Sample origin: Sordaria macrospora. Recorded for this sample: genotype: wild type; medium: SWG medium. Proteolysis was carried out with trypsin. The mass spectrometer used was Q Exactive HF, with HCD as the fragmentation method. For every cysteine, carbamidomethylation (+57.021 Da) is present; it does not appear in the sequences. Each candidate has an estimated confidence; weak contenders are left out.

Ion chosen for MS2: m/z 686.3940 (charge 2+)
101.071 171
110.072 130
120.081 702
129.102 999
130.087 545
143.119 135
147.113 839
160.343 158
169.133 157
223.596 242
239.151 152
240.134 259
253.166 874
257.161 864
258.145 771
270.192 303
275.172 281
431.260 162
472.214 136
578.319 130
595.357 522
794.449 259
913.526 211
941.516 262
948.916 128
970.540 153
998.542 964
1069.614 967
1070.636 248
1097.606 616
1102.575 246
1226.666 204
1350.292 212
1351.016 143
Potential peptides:
#1 LRPLDAQFGVQK [confident]
Chemical formula: C62H102N18O17
Explained intensity: 82%
Protein: Probable endonuclease LCL3 (SMACR_05033, A0A8S9A2R0)
Neutral mass: 1370.773 Da
Order not shown by the fragments: L1-R2, P3-D5, A6-Q7
Peak assignments: 147.113: y1; 275.172: y2; 431.260: y4; 578.319: y5; 1102.575: y10; 270.192: b2; 595.357: b5; 794.449: b7; 941.516: b8; 998.542: b9; 1097.606: b10; 129.102: y1-H2O; 130.087: y1-NH3; 257.161: y2-H2O; 258.145: y2-NH3; 253.166: b2-NH3; 913.526: a8; 970.540: a9; 1069.614: a10; 101.071: imm(Q); 120.081: imm(F)